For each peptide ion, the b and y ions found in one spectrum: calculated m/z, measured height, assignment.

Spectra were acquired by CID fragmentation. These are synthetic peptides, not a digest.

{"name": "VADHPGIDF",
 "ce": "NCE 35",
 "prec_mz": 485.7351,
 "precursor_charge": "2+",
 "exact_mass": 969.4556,
 "peakList": {"166.09": [390, "y1"],"171.11": [170, "b2"],"281.11": [709, "y2"],"286.14": [50, "b3"],"394.20": [50, "y3"],"403.20": [819, "b8++"],"423.20": [270, "b4"],"436.20": [20, "y8++"],"451.22": [10, "y4"],"520.25": [20, "b5"],"548.27": [360, "y5"],"577.27": [30, "b6"],"685.33": [70, "y6"],"690.36": [889, "b7"],"800.36": [669, "y7"],"805.38": [999, "b8"],"871.39": [230, "y8"]}}

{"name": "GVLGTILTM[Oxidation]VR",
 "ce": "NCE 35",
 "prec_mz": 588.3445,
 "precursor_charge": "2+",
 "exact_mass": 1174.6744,
 "peakList": {"175.12": [20, "y1"],"270.18": [60, "b3"],"274.19": [160, "y2"],"327.20": [60, "b4"],"421.22": [320, "y3"],"428.25": [140, "b5"],"453.76": [20, "y8++"],"510.30": [579, "y9++"],"522.27": [819, "y4"],"541.33": [340, "b6"],"559.83": [60, "y10++"],"635.35": [999, "y5"],"654.42": [340, "b7"],"748.44": [400, "y6"],"755.47": [180, "b8"],"849.49": [160, "y7"],"902.50": [160, "b9"],"906.51": [340, "y8"],"1001.57": [140, "b10"],"1019.59": [40, "y9"]}}

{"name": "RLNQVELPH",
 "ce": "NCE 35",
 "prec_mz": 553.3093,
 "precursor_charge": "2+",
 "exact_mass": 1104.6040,
 "peakList": {"156.08": [20, "y1"],"253.13": [330, "y2"],"366.21": [60, "y3"],"370.71": [40, "b6++"],"418.72": [20, "y7++"],"427.25": [40, "b7++"],"475.77": [40, "b8++"],"495.26": [30, "y4"],"512.29": [40, "b4"],"594.32": [20, "y5"],"611.36": [60, "b5"],"740.40": [330, "b6"],"836.43": [20, "y7"],"853.49": [999, "b7"],"950.54": [30, "b8"]}}

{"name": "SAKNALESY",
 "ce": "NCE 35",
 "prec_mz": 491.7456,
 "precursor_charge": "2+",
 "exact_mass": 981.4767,
 "peakList": {"159.08": [43, "b2"],"182.08": [326, "y1"],"269.11": [847, "y2"],"287.17": [43, "b3"],"357.69": [87, "b7++"],"398.16": [261, "y3"],"401.21": [152, "b4"],"448.23": [43, "y8++"],"472.25": [217, "b5"],"511.24": [65, "y4"],"585.34": [369, "b6"],"696.32": [65, "y6"],"714.38": [999, "b7"],"801.41": [413, "b8"],"824.41": [152, "y7"]}}

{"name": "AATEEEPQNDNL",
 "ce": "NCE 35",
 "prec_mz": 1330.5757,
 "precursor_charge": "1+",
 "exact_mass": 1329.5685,
 "peakList": {"603.27": [20, "y5"],"631.26": [10, "b6"],"700.33": [999, "y6"],"829.37": [70, "y7"],"856.37": [20, "b8"],"958.41": [70, "y8"],"970.41": [20, "b9"],"1085.44": [190, "b10"],"1087.45": [80, "y9"],"1188.50": [60, "y10"],"1199.48": [240, "b11"]}}

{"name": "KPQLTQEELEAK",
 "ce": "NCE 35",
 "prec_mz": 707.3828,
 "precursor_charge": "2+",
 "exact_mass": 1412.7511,
 "peakList": {"218.15": [196, "y2"],"226.15": [137, "b2"],"347.19": [59, "y3"],"354.21": [39, "b3"],"460.28": [215, "y4"],"467.30": [98, "b4"],"534.29": [39, "b9++"],"568.35": [78, "b5"],"589.32": [176, "y5"],"594.81": [39, "y10++"],"598.81": [39, "b10++"],"634.33": [157, "b11++"],"643.34": [999, "y11++"],"696.40": [59, "b6"],"718.36": [78, "y6"],"825.45": [157, "b7"],"846.42": [98, "y7"],"947.47": [392, "y8"],"954.49": [294, "b8"],"1060.55": [392, "y9"],"1067.57": [176, "b9"],"1188.61": [255, "y10"],"1196.62": [646, "b10"],"1267.65": [274, "b11"],"1285.66": [333, "y11"]}}